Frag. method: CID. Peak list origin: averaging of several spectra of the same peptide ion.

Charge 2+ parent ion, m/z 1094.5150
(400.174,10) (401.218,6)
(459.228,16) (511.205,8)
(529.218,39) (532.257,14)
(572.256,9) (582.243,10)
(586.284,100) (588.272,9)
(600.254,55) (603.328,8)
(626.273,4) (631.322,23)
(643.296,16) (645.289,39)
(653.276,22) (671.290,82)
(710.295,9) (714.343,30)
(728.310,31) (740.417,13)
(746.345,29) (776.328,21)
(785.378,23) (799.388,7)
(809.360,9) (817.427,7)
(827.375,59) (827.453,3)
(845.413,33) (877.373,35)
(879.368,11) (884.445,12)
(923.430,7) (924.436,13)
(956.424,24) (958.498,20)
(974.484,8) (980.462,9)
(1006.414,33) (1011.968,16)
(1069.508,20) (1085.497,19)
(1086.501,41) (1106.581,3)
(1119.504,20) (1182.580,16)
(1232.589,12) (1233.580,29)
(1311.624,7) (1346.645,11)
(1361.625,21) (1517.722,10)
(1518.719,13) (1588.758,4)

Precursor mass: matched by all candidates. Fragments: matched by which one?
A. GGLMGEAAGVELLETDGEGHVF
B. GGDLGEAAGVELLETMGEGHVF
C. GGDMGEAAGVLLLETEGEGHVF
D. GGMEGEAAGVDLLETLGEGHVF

Choose B, GGDLGEAAGVELLETMGEGHVF. Counting the matched b and y ions gives 5 for A, 23 for B, 4 for C and 4 for D.

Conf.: near certain
Explained peaks: y4 = 459.228, y5 = 588.272, y6 = 645.289, y7 = 776.328, y8 = 877.373, y9 = 1006.414, y10 = 1119.504, y11 = 1232.589, y12 = 1361.625, y14 = 1517.722, y15 = 1588.758, y18++ = 923.430, b5 = 400.174, b6 = 529.218, b7 = 600.254, b8 = 671.290, b9 = 728.310, b10 = 827.375, b11 = 956.424, b12 = 1069.508, b13 = 1182.580, b14 = 1311.624, b21++ = 1011.968, b6-H2O = 511.205, b7-H2O = 582.243, b8-H2O = 653.276, b9-H2O = 710.295, b10-H2O = 809.360, a7 = 572.256, a8 = 643.296, a10 = 799.388, precursor-H2O++ = 1085.497, y14 isotope = 1518.719